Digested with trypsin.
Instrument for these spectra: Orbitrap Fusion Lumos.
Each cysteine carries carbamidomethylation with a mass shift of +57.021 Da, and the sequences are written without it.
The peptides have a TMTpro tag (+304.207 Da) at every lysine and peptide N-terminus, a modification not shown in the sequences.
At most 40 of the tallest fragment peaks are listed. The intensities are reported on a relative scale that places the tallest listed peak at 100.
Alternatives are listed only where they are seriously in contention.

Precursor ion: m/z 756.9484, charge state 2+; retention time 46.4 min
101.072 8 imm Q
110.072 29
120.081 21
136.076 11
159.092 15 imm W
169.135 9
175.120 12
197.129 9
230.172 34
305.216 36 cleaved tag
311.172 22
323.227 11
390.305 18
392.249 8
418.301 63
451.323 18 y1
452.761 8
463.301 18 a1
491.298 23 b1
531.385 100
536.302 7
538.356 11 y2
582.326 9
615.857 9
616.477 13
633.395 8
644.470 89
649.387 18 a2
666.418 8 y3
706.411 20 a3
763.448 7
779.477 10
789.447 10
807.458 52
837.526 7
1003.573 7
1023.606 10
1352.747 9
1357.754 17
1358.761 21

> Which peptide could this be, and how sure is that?
WWGLQSK (prob. 0.95)

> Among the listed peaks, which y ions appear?
y1, y2 and y3.

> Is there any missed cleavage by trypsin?
The peptide contains none.

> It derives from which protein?
Phosphatidylinositol transfer protein beta isoform (Pitpnb, P53811), residues 202 to 208.

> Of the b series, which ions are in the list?
b1.